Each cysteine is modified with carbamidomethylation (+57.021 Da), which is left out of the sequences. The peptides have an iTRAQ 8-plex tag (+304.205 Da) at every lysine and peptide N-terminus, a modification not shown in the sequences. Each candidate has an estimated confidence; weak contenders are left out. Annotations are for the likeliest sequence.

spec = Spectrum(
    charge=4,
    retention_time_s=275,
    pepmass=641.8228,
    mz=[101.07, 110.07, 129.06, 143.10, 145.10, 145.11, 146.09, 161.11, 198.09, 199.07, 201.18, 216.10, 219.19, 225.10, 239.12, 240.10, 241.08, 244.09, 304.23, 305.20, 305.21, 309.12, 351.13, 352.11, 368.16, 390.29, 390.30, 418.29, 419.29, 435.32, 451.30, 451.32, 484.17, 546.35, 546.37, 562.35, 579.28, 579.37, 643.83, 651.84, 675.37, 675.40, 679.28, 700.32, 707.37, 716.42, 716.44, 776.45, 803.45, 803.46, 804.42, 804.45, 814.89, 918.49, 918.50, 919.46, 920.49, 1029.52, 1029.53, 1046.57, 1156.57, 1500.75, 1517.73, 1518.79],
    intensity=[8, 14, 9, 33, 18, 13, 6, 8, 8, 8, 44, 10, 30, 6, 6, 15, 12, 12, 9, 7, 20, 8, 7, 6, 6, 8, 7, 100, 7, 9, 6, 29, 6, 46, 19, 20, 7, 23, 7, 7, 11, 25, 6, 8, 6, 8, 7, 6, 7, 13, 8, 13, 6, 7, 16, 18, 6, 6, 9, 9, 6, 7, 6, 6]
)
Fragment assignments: 110.07: immonium H | 198.09: internal QS-H2O | 216.10: internal QS | 225.10: internal SH | 244.09: internal DQ | 390.30: a1+ | 418.29: b1+ | 451.32: y1+ | 546.35: b2+ | 562.35: y2-NH3+ | 579.28: y7-NH3++ | 579.37: y2+ | 651.84: y8++ | 675.40: b3+ | 716.44: y3+ | 803.46: y4+ | 804.45: b4+ | 814.89: y11-NH3++ | 918.49: y5+ | 919.46: b5+ | 1029.52: b6-H2O+ | 1046.57: y6+ | 1500.75: y10-NH3+ | 1517.73: y10+
ID: LQEEDQSQQQQDSHQK
Estimated confidence: secure
Modified residues: only the fixed ones; Theoretical neutral mass: 2563.2724 Da; Error: -4.0 ppm; Explained intensity: 48%; Bonds covered: 13 of 15; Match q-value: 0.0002; Neutral mass: 2563.262 Da; Residues the ladder does not order: S7-Q8

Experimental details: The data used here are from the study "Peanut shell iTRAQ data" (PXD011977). Sampled organism(s): Arachis hypogaea. Sample details: run type: fraction series; material: shell; extract: high-pH reversed-phase peptide fraction; itraq channels: mixed treatment conditions. Proteins were digested with trypsin. The mass spectrometer was TripleTOF 5600.